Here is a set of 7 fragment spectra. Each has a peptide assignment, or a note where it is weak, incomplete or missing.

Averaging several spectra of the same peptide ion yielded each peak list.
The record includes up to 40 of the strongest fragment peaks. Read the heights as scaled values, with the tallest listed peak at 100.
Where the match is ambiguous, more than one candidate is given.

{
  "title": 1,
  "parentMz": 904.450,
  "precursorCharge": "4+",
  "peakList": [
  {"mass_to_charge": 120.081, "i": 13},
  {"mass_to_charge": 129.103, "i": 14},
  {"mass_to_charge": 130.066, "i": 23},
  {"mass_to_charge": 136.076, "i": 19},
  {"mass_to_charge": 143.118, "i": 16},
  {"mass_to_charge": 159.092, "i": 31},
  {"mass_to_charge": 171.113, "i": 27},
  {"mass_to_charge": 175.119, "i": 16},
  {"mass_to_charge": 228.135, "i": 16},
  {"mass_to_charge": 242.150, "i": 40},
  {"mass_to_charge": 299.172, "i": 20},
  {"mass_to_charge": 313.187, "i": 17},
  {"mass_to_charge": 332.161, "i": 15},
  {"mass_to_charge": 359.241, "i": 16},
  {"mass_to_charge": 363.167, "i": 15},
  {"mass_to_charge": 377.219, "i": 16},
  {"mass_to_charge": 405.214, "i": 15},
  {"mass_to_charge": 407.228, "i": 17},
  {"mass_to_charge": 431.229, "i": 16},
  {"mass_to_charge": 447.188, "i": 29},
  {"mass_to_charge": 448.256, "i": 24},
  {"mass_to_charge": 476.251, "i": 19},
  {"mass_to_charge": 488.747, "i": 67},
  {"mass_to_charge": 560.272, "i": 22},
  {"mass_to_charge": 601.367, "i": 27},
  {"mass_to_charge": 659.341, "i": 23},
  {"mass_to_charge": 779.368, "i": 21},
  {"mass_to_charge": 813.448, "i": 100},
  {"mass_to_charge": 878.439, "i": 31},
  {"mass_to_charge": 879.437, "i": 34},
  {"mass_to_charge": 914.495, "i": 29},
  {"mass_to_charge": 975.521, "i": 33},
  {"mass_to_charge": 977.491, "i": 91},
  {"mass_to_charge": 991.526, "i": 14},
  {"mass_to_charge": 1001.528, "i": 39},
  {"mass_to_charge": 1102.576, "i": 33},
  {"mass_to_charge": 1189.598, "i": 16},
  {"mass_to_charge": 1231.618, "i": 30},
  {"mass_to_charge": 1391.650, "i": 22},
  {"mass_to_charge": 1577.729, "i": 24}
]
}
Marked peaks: 488.747 [y9++], 879.437 [y8], 159.092 [imm. W], 136.076 [imm. Y], 1189.598 [y12], 175.119 [y1], 431.229 [y8-H2O++], 120.081 [imm. F]
Peptide call: TTTAGMATWILEQC(+57.02)GYKPGFVIGGVPGNFEVSAR, about even, 60%

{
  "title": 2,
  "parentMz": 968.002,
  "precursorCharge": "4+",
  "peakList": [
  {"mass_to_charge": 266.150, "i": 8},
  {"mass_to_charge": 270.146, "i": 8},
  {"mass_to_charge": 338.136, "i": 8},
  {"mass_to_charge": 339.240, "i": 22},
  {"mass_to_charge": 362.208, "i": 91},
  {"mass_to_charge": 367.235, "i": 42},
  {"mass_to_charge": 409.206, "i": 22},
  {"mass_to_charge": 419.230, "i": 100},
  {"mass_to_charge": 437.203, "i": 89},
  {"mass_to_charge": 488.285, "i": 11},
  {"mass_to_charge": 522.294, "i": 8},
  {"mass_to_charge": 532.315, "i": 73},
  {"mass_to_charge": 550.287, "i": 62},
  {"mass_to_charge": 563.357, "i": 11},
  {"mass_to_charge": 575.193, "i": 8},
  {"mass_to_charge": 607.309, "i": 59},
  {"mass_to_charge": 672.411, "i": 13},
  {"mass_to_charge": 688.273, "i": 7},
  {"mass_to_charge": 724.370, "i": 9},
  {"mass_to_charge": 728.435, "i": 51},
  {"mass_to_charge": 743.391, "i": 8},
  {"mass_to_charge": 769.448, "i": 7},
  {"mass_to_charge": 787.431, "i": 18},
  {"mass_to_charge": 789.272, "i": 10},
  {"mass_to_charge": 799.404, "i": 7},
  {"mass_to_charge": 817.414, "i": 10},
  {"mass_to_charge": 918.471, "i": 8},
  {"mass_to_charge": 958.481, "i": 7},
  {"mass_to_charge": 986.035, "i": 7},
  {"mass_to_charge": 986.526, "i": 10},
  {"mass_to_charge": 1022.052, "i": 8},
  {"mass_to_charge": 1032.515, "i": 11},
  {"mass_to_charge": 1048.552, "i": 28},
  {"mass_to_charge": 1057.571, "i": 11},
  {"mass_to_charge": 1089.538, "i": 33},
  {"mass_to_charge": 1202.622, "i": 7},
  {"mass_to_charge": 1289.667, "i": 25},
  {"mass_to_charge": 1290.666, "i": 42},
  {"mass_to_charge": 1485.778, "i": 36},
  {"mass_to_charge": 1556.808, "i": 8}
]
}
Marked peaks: 367.235 [int. GIPV], 1485.778 [y14], 1089.538 [y10], 1048.552 [y20++], 1289.667 [y12], 787.431 [y7], 672.411 [y6], 1032.515 [y9], 488.285 [y4], 817.414 [b8], 743.391 [y14++], 270.146 [b3-H2O], 918.471 [y8], 1556.808 [y15], 799.404 [b8-H2O], 1202.622 [y11]
Peptide call: STVLMDGIPVPFAPYGQPQ(+0.98)LSLAPVSLGNMDAIDVVR, highly likely, 85% or STVLMDGIPVPFAPYGQ(+0.98)PQLSLAPVSLGNMDAIDVVR, less likely, 5%
Modifications: deamidation on Q19 | Organism: Escherichia coli | Residues the ladder does not order: S1-I8, P9-Q17, P18-L22, P24-V25, A32-I33, D34-R37

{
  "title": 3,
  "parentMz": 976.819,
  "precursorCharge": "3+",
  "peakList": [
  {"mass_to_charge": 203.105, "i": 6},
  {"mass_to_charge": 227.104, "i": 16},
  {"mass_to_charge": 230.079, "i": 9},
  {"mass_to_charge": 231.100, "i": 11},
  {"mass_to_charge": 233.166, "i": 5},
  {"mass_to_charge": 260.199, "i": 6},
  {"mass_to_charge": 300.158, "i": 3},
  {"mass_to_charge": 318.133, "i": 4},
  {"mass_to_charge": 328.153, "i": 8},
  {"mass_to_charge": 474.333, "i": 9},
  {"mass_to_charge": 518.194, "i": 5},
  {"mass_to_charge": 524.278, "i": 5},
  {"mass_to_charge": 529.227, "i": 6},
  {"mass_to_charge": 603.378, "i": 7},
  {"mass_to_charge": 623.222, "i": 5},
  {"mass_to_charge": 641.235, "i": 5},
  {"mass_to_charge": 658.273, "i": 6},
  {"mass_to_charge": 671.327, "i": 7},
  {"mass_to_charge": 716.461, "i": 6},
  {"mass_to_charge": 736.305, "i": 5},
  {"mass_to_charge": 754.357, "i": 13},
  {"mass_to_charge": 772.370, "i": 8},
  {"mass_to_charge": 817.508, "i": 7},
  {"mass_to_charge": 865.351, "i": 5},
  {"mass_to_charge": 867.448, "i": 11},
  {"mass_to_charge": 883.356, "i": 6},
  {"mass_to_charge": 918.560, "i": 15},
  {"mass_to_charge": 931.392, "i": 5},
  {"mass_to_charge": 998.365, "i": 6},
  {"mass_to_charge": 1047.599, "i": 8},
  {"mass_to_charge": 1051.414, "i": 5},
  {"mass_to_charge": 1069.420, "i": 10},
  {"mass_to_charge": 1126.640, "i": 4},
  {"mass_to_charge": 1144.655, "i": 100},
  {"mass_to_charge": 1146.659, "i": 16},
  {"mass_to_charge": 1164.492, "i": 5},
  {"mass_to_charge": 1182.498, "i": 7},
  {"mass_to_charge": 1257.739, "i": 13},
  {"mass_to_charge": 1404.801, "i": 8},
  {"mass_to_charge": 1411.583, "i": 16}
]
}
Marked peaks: 1144.655 [y10], 227.104 [int. PE], 1411.583 [b12], 918.560 [y8], 1257.739 [y11], 231.100 [b2], 1069.420 [b9], 230.079 [int. ND], 474.333 [y4], 328.153 [int. PET], 1404.801 [y12], 1047.599 [y9], 1182.498 [b10], 603.378 [y5], 671.327 [int. PETTIE], 817.508 [y7], 203.105 [a2], 260.199 [y2], 716.461 [y6], 883.356 [b7], 1051.414 [b9-H2O], 736.305 [b6-H2O], 641.235 [b5], 865.351 [b7-H2O], 623.222 [b5-H2O], 1164.492 [b10-H2O], 518.194 [int. C(+57.02)LED], 1126.640 [y10-H2O], 318.133 [b3], 300.158 [int. DAL]
Peptide call: TESYC(+57.02)LEDALNDLFIPETTIETILK, almost certain, 99%
Modifications: carbamidomethylation on C5 | Organism: Escherichia coli | Residues the ladder does not order: T1-E2, Y4-C5, L6-E7, D8-A9, N11-D12, T22-I23, L24-K25

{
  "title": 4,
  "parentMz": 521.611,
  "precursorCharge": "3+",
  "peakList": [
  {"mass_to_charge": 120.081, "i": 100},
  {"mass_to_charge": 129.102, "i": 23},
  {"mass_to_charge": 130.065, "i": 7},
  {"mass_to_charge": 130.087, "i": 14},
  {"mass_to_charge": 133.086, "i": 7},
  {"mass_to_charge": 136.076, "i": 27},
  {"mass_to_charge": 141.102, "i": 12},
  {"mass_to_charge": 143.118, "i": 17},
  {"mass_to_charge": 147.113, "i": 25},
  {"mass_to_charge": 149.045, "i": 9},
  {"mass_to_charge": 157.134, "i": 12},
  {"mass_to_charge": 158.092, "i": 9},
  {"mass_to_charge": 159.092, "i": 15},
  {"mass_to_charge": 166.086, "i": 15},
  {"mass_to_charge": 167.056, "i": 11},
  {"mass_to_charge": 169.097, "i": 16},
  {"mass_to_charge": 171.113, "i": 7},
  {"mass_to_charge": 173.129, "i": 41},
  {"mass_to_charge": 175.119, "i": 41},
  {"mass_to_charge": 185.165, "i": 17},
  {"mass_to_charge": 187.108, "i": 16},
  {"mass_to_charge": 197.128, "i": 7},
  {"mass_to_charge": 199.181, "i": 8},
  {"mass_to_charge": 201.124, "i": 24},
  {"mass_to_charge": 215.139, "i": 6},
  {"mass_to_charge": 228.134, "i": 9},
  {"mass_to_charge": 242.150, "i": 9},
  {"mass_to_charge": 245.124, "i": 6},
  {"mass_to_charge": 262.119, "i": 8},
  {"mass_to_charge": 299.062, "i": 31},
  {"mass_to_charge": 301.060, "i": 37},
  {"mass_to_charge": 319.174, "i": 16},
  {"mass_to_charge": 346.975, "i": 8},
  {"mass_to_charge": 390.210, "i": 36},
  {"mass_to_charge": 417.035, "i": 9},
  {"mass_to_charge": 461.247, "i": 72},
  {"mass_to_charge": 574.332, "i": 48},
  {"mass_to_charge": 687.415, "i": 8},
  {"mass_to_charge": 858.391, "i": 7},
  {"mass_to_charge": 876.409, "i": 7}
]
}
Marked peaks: 120.081 [imm. F], 461.247 [y5], 574.332 [y6], 175.119 [y1], 173.129 [a2], 390.210 [y4], 201.124 [b2], 319.174 [y3], 228.134 [int. IN], 158.092 [y1-NH3], 262.119 [int. NF], 687.415 [y7], 876.409 [b8], 245.124 [y2-NH3]
Peptide call: TVINFDN(+0.98)AIIAAGSR, about even, 55% or TVIN(+0.98)FDNAIIAAGSR, about even, 45%
Organism: Escherichia coli

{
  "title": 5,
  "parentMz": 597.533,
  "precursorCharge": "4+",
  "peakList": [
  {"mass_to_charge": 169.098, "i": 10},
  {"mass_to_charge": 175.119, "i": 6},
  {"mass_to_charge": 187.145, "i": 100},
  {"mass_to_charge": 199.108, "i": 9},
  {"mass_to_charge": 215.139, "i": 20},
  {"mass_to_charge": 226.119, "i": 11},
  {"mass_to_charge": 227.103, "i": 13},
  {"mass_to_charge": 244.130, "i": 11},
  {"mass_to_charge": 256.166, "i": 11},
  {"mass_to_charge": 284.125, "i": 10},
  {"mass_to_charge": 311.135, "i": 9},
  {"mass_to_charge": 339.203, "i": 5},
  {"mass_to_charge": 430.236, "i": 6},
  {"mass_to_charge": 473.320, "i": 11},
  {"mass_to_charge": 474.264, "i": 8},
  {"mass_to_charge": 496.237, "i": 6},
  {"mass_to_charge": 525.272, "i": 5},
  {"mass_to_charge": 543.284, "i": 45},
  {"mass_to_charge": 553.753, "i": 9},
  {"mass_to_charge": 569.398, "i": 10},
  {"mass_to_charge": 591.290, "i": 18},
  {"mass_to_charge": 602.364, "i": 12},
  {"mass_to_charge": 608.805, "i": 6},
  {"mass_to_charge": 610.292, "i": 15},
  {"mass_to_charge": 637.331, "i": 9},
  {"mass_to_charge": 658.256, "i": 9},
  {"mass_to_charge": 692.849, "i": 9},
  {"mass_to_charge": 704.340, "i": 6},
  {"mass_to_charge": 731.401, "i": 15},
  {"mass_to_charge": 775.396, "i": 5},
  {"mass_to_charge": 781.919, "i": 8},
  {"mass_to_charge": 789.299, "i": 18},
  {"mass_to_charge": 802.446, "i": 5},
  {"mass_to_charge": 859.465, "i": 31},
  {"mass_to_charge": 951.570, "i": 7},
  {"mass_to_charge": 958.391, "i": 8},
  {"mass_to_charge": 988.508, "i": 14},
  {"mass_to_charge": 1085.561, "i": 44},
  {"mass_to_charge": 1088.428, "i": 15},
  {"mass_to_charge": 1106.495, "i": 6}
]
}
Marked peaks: 187.145 [a2], 543.284 [y10++], 1085.561 [y10], 859.465 [y8], 215.139 [b2], 731.401 [y6], 988.508 [y9], 227.103 [int. PE], 602.364 [y5], 473.320 [y4], 284.125 [int. PEG], 169.098 [int. PA], 199.108 [int. PE-CO], 692.849 [y13++], 608.805 [y11++], 430.236 [y8++], 802.446 [y7]
Peptide call: TLNENYHMPAMPEGAEEGIRK, almost certain, 99%
Modifications: none | Organism: Escherichia coli | Residues the ladder does not order: T1-L2, N3-M8, P9-A10, G18-K21

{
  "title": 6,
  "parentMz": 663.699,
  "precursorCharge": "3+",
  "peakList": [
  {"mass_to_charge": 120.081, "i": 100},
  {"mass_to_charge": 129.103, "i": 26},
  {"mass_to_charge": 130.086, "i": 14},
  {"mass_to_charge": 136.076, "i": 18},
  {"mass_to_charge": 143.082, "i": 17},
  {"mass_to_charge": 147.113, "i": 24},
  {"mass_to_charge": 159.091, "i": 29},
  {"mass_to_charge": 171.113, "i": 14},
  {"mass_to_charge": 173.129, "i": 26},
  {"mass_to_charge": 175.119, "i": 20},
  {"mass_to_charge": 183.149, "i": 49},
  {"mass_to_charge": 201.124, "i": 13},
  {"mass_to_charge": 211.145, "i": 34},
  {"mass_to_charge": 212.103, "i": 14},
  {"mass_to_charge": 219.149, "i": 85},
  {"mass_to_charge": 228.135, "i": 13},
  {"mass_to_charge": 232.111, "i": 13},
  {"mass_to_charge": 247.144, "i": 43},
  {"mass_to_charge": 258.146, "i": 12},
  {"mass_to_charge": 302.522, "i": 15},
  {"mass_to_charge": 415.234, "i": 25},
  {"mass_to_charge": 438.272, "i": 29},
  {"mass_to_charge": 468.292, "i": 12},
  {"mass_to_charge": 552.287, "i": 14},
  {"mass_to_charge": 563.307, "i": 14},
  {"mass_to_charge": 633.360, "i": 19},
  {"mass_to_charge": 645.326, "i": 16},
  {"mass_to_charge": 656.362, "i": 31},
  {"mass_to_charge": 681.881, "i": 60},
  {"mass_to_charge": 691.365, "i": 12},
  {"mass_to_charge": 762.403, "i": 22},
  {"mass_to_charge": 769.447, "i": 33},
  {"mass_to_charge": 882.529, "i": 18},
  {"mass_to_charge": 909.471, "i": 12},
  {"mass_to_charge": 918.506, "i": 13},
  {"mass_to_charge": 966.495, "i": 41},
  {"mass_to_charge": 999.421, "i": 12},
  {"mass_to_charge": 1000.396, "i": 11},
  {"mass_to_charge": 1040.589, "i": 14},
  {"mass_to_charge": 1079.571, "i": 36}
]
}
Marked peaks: 681.881 [y13++], 769.447 [y7], 656.362 [y6], 129.103 [y1-H2O], 415.234 [int. ILGM], 147.113 [y1], 633.360 [y12++], 882.529 [y8], 130.086 [y1-NH3], 1040.589 [y10], 258.146 [a3], 468.292 [y4]
Peptide call: STPIIN(+0.98)PPQSAILGMHAIK, highly likely, 90%
Modifications: deamidation on N6 | Organism: Escherichia coli | Residues the ladder does not order: S1-N6, P8-Q9, S10-A11, G14-M15, H16-I18

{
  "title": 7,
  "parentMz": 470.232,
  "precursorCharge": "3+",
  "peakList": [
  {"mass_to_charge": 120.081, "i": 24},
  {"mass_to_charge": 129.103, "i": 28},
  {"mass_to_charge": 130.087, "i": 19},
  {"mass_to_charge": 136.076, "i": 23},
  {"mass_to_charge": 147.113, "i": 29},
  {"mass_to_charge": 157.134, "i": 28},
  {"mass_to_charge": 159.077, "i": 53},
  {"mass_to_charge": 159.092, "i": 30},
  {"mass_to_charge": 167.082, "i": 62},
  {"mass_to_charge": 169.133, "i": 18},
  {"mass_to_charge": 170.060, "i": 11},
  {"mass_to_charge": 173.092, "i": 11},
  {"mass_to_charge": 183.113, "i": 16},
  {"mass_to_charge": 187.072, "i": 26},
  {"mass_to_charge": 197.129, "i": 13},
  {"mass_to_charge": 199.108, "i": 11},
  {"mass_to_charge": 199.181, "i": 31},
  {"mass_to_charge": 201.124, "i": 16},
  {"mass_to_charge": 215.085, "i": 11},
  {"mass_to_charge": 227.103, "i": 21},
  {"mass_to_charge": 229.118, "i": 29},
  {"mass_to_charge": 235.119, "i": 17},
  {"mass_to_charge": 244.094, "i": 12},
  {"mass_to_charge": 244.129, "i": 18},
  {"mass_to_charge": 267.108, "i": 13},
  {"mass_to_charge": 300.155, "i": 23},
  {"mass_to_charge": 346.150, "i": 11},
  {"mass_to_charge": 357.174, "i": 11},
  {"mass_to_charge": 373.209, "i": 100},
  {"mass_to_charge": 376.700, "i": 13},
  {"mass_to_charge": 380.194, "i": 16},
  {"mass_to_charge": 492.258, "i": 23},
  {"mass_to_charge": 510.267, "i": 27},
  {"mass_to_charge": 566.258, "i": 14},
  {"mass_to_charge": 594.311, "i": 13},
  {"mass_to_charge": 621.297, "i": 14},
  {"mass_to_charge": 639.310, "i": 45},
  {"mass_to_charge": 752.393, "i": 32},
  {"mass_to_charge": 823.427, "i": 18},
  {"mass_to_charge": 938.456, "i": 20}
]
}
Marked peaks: 147.113 [y1], 129.103 [y1-H2O], 130.087 [y1-NH3], 244.129 [b3], 346.150 [y6-NH3++], 173.092 [b2]
Peptide call: TAALVMNIDDMSK, highly likely, 90%
Modifications: none | Organism: Escherichia coli | Residues the ladder does not order: T1-A2, L4-S12

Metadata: This sample is of Escherichia coli origin. Fragmentation mode: HCD.